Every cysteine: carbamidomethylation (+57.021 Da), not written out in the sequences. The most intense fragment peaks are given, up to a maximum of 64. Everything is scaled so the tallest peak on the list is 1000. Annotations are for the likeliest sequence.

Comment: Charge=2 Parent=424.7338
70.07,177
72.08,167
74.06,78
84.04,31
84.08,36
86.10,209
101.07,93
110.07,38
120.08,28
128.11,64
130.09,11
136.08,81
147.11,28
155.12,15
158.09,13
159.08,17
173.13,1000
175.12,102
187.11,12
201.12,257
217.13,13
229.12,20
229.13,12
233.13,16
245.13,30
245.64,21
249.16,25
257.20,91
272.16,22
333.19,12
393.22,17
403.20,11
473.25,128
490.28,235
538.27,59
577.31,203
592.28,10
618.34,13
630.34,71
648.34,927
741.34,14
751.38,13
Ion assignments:
y1 +R: 175.12
y3 +FA: 393.22
y4 +P: 490.28
y4(2+): 245.64
y5 +S: 577.31
y6 +A: 648.34
b2 +TV: 201.12
b3 +A: 272.16
y1-17: 158.09
y2-17: 229.13
y4-17: 473.25
y6-18: 630.34
a1: 74.06
a2: 173.13
int AS: 159.08
int PF-28: 217.13
int PF: 245.13
int ASPF: 403.20
imm(P): 70.07
imm(V): 72.08
imm(F): 120.08
Peptide candidates:
#1 TVASPFAR 99%
Molecular formula: C38H61N11O11
Precursor mass error: -2.5 ppm
Intensity explained: 80%
Measured neutral mass: 847.453 Da
Residues the ladder does not order: T1-V2, F6-A7

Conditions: Species: Schistosoma mansoni. Conditions of this sample: material: esophageal fragment of adult worm; time: adult, 45 days after mouse infection. Digest: trypsin. The data come from Q Exactive HF.